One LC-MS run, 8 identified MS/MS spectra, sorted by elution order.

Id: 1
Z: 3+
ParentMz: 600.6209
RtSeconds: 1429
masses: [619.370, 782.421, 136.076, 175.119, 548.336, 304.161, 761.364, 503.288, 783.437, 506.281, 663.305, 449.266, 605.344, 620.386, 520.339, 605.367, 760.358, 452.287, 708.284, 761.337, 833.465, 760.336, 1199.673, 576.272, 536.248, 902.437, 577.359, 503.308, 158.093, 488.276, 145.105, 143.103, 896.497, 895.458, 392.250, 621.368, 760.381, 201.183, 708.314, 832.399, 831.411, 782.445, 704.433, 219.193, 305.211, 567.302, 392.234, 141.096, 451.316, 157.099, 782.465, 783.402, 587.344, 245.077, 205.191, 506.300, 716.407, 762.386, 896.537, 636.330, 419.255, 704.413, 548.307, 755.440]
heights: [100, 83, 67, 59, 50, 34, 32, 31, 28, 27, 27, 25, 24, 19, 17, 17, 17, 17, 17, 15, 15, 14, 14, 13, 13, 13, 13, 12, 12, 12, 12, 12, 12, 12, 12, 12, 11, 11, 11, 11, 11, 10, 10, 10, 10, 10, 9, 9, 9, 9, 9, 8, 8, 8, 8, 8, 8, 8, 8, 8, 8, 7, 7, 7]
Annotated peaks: 158.093 y1-NH3+ | 175.119 y1+ | 305.211 intact tag | 419.255 b2+ | 488.276 b3-H2O+ | 506.281 b3+ | 536.248 y4+ | 577.359 a4+ | 587.344 b4-H2O+ | 605.367 b4+ | 704.433 b5+ | 708.284 y6+ | 833.465 b6+
Leading candidate: (itraq8)-GGSVVEMQGDEMTR [99%]
Source protein: Isocitrate dehydrogenase [NADP] (IDH1, A0ABI7YFB6)
Residues: 7-20
Precursor neutral mass: 1798.841 Da

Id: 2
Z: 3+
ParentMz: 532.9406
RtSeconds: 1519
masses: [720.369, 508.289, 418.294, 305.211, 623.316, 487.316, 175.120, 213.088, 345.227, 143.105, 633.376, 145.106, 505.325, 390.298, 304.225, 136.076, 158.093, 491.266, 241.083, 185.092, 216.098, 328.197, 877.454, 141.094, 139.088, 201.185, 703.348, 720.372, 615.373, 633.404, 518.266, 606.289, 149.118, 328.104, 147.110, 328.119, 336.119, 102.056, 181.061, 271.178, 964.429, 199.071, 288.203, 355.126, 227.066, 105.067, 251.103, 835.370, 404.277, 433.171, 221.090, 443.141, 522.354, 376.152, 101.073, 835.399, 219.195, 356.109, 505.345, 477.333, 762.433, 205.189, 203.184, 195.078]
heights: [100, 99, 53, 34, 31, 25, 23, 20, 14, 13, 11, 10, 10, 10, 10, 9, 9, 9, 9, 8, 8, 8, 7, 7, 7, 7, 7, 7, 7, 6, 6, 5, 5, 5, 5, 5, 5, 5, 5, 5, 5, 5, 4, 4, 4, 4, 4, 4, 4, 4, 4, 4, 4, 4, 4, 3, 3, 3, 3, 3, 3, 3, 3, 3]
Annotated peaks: 101.073 imm(Q) | 102.056 imm(E) | 136.076 imm(Y) | 158.093 y1-NH3+ | 175.120 y1+ | 185.092 internal DP-CO | 213.088 internal DP | 216.098 internal SQ | 271.178 y2-NH3+ | 288.203 y2+ | 305.211 intact tag | 328.197 y3-NH3+ | 336.119 internal DYG | 345.227 y3+ | 376.152 internal PDY | 390.298 a1+ | 418.294 b1+ | 433.171 internal PDYG | 477.333 a2+ | 487.316 b2-H2O+ | 491.266 y4-NH3+ | 505.325 b2+ | 508.289 y4+ | 606.289 y5-NH3+ | 615.373 b3-H2O+ | 623.316 y5+ | 633.376 b3+ | 703.348 y6-NH3+ | 720.369 y6+ | 762.433 b4+ | 835.399 y7+ | 877.454 b5+ | 964.429 y8+
Leading candidate: (itraq8)-LSQEDPDYGLR [99%]
Source protein: Catalase (CAT, A0ABI7Z787)
Residues: 303-313
Precursor neutral mass: 1595.800 Da

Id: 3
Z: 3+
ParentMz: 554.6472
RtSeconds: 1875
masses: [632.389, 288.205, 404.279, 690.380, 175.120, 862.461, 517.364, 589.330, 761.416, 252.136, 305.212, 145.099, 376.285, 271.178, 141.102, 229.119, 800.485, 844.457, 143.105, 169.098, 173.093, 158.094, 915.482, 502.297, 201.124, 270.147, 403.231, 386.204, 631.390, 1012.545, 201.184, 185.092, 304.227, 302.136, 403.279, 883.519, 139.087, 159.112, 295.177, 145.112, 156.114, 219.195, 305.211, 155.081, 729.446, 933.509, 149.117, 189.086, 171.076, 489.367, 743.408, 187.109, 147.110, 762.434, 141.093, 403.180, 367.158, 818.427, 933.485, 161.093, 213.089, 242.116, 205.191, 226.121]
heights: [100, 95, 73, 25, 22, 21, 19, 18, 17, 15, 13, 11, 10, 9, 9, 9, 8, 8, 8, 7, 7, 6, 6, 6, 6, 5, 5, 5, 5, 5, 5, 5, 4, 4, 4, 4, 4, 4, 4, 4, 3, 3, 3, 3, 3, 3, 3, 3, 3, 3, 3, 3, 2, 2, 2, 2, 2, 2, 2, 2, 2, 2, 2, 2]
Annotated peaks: 141.102 internal PA-CO | 155.081 internal AT-H2O | 158.094 y1-NH3+ | 159.112 internal SV-CO | 161.093 internal TS-CO | 169.098 internal PA | 171.076 internal TS-H2O | 173.093 internal AT | 175.120 y1+ | 185.092 internal DP-CO | 187.109 internal SV | 189.086 internal TS | 201.124 internal ID-CO | 213.089 internal DP | 229.119 internal ID | 252.136 internal PAT-H2O | 270.147 internal PAT | 271.178 y2-NH3+ | 288.205 y2+ | 302.136 internal SVD | 305.212 intact tag | 376.285 a1+ | 386.204 y3-NH3+ | 403.180 internal TSVD | 403.231 y3+ | 404.279 b1+ | 489.367 a2+ | 502.297 y4+ | 517.364 b2+ | 589.330 y5+ | 632.389 b3+ | 690.380 y6+ | 729.446 b4+ | 743.408 y7-H2O+ | 761.416 y7+ | 800.485 b5+ | 844.457 y8-H2O+ | 862.461 y8+ | 883.519 b6-H2O+ | 915.482 y9-H2O+ | 933.509 y9+ | 1012.545 y10-H2O+
Leading candidate: (itraq8)-VIDPATATSVDLR [99%]
Source protein: T-complex protein 1 subunit delta (CCT4, A0ABI7VRY6)
Residues: 283-295
Precursor neutral mass: 1660.920 Da

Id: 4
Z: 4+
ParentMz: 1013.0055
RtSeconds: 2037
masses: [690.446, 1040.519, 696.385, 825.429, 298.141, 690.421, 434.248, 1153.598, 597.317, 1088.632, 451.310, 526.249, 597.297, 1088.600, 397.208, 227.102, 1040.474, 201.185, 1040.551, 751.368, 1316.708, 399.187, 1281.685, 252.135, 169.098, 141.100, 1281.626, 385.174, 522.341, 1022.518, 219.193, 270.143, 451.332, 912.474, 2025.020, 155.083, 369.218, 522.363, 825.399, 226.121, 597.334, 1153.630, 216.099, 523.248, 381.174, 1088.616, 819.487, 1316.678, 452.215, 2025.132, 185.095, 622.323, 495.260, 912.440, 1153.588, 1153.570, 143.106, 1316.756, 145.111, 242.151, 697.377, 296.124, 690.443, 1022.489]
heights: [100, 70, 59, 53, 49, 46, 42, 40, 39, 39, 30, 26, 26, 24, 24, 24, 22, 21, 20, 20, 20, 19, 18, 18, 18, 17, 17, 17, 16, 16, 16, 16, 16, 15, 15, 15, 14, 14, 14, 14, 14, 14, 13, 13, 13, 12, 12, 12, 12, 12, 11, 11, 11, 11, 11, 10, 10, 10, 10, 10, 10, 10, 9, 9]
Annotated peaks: 141.100 internal AP-CO | 155.083 internal PG | 169.098 internal AP | 216.099 internal SQ | 227.102 internal EP | 242.151 internal QL | 252.135 internal PAT-H2O | 270.143 internal PAT | 298.141 internal APE | 385.174 internal TEPG | 397.208 internal PEAV | 399.187 internal PATE | 434.248 b1+ | 451.310 y1+ | 452.215 internal PGAPE | 522.363 y2+ | 523.248 internal PGAPEA | 526.249 internal PEAVE | 597.317 b2+ | 690.446 y4+ | 696.385 b3+ | 819.487 y5+ | 825.429 b4+ | 912.474 b5+ | 1022.518 b6-H2O+ | 1040.519 b6+ | 1088.632 y8+ | 1153.598 b7+ | 1281.626 y23-H2O++ | 1281.685 b8+ | 1316.708 y10+ | 2025.020 parent++
Leading candidate: (itraq8)-EYVESQLQSTEPGAPEAVEPSEAPMPATEPAAK(itraq8) [90%]
Source protein: protein disulfide-isomerase (TXNDC5, A0ABI7XHH0)
Residues: 291-323
Precursor neutral mass: 4047.993 Da

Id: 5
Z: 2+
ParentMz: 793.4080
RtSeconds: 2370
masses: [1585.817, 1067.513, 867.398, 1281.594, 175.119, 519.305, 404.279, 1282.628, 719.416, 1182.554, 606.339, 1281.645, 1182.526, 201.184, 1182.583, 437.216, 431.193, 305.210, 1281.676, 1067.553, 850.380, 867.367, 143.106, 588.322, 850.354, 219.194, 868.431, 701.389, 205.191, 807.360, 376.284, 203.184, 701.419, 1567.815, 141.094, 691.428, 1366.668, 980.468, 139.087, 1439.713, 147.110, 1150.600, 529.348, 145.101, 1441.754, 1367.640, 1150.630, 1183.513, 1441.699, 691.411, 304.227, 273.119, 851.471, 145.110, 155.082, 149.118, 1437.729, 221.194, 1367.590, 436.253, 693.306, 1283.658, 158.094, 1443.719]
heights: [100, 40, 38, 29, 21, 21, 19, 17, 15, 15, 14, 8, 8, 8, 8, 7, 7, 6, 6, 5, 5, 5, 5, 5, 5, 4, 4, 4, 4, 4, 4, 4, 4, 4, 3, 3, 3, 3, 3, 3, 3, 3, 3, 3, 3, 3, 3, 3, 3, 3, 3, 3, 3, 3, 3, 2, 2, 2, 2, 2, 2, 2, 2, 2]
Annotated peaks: 155.082 internal PG | 158.094 y1-NH3+ | 175.119 y1+ | 273.119 y2-NH3+ | 305.210 intact tag | 376.284 a1+ | 404.279 b1+ | 431.193 internal PGFE | 437.216 y3+ | 519.305 b2+ | 588.322 b3-H2O+ | 606.339 b3+ | 691.428 a4+ | 701.419 b4-H2O+ | 719.416 b4+ | 850.380 y7-NH3+ | 867.398 y7+ | 980.468 y8+ | 1067.513 y9+ | 1182.554 y10+ | 1585.817 parent+
Leading candidate: (itraq8)-VDSIPGFEFDR [99%]
Source protein: Peptidase M1 leukotriene A4 hydrolase/aminopeptidase C-terminal domain-containing protein (RNPEP, A0ABI7YND1)
Residues: 471-481
Precursor neutral mass: 1584.801 Da

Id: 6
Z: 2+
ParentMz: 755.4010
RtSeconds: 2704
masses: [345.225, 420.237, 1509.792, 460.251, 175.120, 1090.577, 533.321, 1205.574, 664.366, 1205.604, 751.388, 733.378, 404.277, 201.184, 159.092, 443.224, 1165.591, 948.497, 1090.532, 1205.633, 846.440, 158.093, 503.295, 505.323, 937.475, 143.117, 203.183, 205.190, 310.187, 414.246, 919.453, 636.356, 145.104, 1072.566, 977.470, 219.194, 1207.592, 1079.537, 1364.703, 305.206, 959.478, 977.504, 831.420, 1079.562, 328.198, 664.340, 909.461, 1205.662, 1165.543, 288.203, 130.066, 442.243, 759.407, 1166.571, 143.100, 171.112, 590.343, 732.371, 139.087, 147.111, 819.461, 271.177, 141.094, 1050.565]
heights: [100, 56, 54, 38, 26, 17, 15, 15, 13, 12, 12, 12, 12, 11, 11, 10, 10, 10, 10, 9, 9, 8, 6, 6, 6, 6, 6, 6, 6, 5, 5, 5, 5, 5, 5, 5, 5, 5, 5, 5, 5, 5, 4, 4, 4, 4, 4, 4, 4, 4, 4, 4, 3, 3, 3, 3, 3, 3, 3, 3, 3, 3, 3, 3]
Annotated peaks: 143.117 internal GI-CO | 158.093 y1-NH3+ | 171.112 internal GI | 175.120 y1+ | 271.177 y2-NH3+ | 288.203 y2+ | 328.198 y3-NH3+ | 345.225 y3+ | 420.237 b1+ | 442.243 y4-H2O+ | 443.224 y4-NH3+ | 460.251 y4+ | 1050.565 b7+ | 1072.566 y10-H2O+ | 1090.577 y10+ | 1165.591 b8+ | 1509.792 parent+
Leading candidate: (itraq8)-DAMITVDDGIR [85%]
Source protein: SH3 domain-containing protein (EPS8, A0ABI7Z1D7)
Residues: 180-190
Precursor neutral mass: 1508.787 Da

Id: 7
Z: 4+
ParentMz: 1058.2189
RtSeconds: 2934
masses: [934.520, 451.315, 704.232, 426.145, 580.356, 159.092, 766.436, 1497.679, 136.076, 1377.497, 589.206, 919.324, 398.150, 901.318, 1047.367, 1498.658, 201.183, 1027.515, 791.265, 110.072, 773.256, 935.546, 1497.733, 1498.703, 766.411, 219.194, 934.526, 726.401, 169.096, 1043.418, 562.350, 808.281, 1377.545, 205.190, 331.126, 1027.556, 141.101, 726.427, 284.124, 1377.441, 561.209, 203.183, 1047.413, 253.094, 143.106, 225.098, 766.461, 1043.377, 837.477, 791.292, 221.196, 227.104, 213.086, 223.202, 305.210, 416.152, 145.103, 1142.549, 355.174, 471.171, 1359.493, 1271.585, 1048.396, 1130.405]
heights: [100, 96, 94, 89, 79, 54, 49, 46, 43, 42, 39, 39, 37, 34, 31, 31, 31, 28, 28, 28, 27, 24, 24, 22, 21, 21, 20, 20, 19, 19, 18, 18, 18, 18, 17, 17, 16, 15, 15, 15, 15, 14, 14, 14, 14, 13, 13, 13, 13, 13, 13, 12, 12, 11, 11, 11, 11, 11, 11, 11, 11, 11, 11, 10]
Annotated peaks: 110.072 imm(H) | 136.076 imm(Y) | 141.101 internal PA-CO | 159.092 imm(W) | 169.096 internal PA | 213.086 internal DP | 225.098 internal DH-CO | 227.104 internal PE | 253.094 internal DH | 284.124 internal DPA | 305.210 intact tag | 331.126 internal DSQ | 355.174 internal PAW | 398.150 a3+ | 416.152 internal DHY | 426.145 b3+ | 451.315 y1+ | 471.171 internal PEED | 561.209 a4+ | 562.350 y2-H2O+ | 580.356 y2+ | 589.206 b4+ | 704.232 b5+ | 766.436 y3+ | 773.256 b6-H2O+ | 791.265 b6+ | 837.477 y4+ | 901.318 b7-H2O+ | 919.324 b7+ | 934.526 y5+ | 1047.367 b8+ | 1130.405 b9-H2O+ | 1359.493 b11-H2O+ | 1377.497 b11+
Leading candidate: (ac)-MDHYDSQQTNDYMQPEEDWDRDLLLDPAWEK(itraq8) [90%]
Source protein: Actinin alpha 1 (ACTN1, A0ABI8ADT8)
Residues: 1-31
Precursor neutral mass: 4228.846 Da

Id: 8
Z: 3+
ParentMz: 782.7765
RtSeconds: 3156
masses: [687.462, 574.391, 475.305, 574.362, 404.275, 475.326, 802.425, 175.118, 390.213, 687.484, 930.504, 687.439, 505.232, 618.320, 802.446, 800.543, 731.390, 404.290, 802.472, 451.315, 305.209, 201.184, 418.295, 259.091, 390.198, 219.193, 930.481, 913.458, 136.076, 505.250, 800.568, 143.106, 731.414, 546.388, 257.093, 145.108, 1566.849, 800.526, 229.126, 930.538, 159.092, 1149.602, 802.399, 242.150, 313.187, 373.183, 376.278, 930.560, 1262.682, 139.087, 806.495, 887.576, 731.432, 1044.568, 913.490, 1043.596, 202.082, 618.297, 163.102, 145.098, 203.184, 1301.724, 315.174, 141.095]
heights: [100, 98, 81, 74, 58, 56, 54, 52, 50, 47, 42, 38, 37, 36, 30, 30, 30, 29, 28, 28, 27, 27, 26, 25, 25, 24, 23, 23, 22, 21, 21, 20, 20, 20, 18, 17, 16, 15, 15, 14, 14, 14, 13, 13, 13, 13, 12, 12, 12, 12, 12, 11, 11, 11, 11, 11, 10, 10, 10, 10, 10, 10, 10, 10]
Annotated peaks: 175.118 y1+ | 202.082 internal SN | 242.150 internal LQ | 313.187 internal LQA | 373.183 y3-NH3+ | 390.213 y3+ | 404.275 b1+ | 475.326 b2+ | 505.232 y4+ | 546.388 a3+ | 574.391 b3+ | 618.320 y5+ | 687.462 b4+ | 731.414 y6+ | 800.543 b5+ | 802.446 y7+ | 887.576 b6+ | 913.458 y8-NH3+ | 930.504 y8+ | 1043.596 y9+
Leading candidate: (itraq8)-VAVLISGTGSNLQALIDNTR [99%]
Source protein: Trifunctional purine biosynthetic protein adenosine-3 (GART, A0ABI7YY15)
Residues: 810-829
Precursor neutral mass: 2345.308 Da

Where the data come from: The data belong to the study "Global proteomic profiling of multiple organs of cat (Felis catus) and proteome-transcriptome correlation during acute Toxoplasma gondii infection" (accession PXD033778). The material is from Felis catus. The sample: time: 7 days post-infection. Digestion protease: trypsin. MS instrument: TripleTOF 5600.